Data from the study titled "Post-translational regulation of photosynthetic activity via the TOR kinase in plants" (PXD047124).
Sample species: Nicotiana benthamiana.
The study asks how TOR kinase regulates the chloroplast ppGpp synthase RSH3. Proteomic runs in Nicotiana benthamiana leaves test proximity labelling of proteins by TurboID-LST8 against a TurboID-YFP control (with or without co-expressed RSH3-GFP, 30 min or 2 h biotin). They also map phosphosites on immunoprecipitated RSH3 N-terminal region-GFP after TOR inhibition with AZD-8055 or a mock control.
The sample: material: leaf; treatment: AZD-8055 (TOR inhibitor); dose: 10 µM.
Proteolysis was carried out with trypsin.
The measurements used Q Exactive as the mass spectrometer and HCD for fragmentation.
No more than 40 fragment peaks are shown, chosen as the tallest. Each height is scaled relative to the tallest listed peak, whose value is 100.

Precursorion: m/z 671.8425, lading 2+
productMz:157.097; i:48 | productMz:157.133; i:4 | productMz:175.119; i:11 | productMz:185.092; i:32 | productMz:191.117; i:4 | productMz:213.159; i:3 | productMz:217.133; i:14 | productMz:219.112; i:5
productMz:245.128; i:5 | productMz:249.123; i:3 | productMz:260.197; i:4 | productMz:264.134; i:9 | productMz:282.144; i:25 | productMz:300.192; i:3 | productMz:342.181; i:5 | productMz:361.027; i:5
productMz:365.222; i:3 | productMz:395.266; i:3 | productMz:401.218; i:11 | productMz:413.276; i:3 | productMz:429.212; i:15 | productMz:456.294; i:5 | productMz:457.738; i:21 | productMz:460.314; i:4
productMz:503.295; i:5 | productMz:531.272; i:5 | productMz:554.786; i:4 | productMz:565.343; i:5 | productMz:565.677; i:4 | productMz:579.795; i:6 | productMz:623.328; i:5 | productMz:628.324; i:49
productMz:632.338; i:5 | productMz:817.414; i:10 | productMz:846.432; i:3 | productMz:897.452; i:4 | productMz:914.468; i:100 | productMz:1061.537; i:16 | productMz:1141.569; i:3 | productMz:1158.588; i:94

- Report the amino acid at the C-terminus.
  Arginine (R)

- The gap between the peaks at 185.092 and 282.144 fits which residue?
  For a gap of 97.052, the match is proline (P), with residue mass 97.053.

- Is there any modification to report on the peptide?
  No, none.

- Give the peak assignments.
  157.097 [a2], 175.119 [y1], 185.092 [b2], 217.133 [int. PF-CO], 245.128 [int. PF], 264.134 [b3-H2O], 282.144 [b3], 342.181 [int. PPF], 401.218 [a4], 429.212 [b4], 457.738 [y8²⁺], 503.295 [y4], 531.272 [y9²⁺], 579.795 [y10²⁺], 628.324 [y11²⁺], 632.338 [y5], 817.414 [y7], 914.468 [y8], 1061.537 [y9], 1141.569 [y10-NH3], 1158.588 [y10]

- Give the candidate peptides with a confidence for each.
  SPPFPGQESLQR
ID confidence: very strong, 99%
Alternatives: -

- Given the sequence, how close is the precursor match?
  Using the theoretical m/z of 671.8411, one obtains an error of +2.0 ppm.

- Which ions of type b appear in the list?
  b2, b3 and b4.